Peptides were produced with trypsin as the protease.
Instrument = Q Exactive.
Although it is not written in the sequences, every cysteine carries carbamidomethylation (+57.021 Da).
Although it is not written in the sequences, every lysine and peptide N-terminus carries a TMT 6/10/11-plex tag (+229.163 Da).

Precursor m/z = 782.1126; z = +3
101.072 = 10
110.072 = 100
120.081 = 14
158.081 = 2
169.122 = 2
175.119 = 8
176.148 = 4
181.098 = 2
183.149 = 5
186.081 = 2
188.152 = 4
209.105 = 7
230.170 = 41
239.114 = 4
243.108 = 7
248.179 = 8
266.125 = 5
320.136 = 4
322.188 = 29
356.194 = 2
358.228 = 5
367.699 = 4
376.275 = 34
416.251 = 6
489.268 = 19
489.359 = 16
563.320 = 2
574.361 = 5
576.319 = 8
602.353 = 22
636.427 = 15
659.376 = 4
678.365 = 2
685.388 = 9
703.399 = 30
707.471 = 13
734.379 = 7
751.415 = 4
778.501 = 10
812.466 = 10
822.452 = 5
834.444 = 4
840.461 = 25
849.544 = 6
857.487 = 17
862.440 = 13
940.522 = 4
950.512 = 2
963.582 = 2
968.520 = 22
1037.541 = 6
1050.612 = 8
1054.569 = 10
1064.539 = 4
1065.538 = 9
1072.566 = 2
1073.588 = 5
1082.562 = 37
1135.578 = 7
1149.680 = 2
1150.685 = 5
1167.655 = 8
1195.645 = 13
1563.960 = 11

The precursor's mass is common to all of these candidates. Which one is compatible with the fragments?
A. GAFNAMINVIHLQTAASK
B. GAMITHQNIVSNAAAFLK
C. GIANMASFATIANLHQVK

Answer: B (GAMITHQNIVSNAAAFLK).

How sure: 99%
Peak identities: 101.072 imm(Q) | 110.072 imm(H) | 120.081 imm(F) | 230.170 cleaved tag | 239.114 internal-TH | 243.108 internal-QN | 266.125 internal-HQ | 356.194 internal-QNI | 358.228 b2 | 376.275 y1 | 489.268 b3 | 489.359 y2 | 574.361 a4 | 602.353 b4 | 636.427 y3 | 685.388 b5-H2O | 703.399 b5 | 707.471 y4 | 778.501 y5 | 812.466 y13-H2O^2 | 822.452 b6-H2O | 840.461 b6 | 849.544 y6 | 940.522 a7 | 950.512 b7-H2O | 963.582 y7 | 968.520 b7 | 1050.612 y8 | 1054.569 a8 | 1065.538 b8-NH3 | 1082.562 b8 | 1149.680 y9 | 1167.655 a9 | 1195.645 b9